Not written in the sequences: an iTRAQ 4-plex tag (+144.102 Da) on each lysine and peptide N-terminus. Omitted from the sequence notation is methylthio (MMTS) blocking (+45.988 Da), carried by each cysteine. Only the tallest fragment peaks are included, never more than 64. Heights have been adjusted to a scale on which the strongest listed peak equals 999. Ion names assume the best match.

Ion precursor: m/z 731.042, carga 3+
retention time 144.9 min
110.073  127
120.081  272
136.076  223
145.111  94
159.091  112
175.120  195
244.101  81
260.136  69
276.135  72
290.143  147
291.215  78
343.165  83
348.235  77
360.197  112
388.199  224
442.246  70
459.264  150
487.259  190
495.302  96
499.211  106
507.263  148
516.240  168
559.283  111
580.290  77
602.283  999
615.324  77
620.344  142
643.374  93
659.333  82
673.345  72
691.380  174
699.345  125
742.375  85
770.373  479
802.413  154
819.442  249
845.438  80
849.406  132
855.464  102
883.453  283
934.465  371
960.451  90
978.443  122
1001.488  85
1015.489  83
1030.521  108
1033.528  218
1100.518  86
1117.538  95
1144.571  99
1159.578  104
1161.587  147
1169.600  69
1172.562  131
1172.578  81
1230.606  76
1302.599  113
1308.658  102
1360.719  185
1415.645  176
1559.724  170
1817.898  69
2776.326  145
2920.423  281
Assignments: y1 +R at 175.120, y3 +NA at 360.197, y4 +F at 507.263, y5 +I at 620.344, y6 +A at 691.380, y7 +Q at 819.442, y8 +D at 934.465, y9 +V at 1033.528, y10 +Q at 1161.587, y11 +F at 1308.658, b1 +D at 260.136, b3 +QV at 487.259, b4 +D at 602.283, b5 +P at 699.345, b6 +A at 770.373, b7 +L at 883.453, b8 +F at 1030.521, y3-NH3 at 343.165, y7-NH3 at 802.413, y10-NH3 at 1144.571, a3 at 459.264, a6 at 742.375, a7 at 855.464, F immonium at 120.081
Sequence: DQVDPALFQVDQAIFNAR, confident
Elemental formula: C95[13C]3H151N26[15N]O30
Cleavages seen: 15 of 17
Protein match: OmpA-like domain-containing protein (DN052_11030, A0A2W1K2S9)
Neutral mass: 2190.104 Da

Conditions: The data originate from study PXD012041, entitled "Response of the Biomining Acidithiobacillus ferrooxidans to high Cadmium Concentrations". This one is from Acidithiobacillus ferrooxidans ATCC 53993. The digest was prepared with trypsin. The spectra were recorded on TripleTOF 5600.